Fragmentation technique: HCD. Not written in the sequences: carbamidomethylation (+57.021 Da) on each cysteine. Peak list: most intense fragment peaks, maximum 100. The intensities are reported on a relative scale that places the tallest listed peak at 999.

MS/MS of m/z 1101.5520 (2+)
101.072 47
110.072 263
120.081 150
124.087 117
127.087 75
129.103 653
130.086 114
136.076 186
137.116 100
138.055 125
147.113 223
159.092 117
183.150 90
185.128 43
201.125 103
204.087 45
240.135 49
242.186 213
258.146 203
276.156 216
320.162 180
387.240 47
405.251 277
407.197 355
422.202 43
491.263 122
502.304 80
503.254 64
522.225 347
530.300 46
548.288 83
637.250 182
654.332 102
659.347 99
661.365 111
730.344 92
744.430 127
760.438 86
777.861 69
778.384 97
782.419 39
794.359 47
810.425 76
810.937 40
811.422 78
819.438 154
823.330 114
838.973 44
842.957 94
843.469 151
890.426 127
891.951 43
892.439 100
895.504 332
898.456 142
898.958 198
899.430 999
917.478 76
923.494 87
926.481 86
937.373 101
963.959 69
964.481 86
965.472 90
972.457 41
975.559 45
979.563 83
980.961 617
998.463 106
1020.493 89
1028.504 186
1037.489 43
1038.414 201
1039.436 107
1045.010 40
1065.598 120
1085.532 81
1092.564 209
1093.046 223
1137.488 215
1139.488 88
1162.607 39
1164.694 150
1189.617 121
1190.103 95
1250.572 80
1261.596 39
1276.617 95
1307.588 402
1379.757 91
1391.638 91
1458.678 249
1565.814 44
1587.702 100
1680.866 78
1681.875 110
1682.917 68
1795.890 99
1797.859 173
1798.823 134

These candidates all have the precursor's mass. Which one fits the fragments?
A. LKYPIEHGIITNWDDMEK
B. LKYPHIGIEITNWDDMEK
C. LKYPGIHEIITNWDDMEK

The answer is A.

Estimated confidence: almost certain
Peak annotations: imm H 110.072, y1-H2O 129.103, y1-NH3 130.086, imm Y 136.076, y1 147.113, imm W 159.092, b2 242.186, y2-H2O 258.146, y2 276.156, b3-H2O 387.240, b3 405.251, y3 407.197, b4 502.304, internal-YPIE 503.254, y4 522.225, y5 637.250, b6 744.430, y13++ 794.359, y6 823.330, y15-H2O++ 890.426, b15++ 898.456, b15++ iso1 898.958, y15++ 899.430, y7 937.373, y16-NH3++ 972.457, y16++ 980.961, b17++ 1028.504, y8 1038.414, y17++ 1045.010, prec-NH3++ 1093.046, b12 1379.757, y12 1458.678, y13 1587.702, b14 1680.866, b14 iso1 1681.875, b15 1795.890, y15 1797.859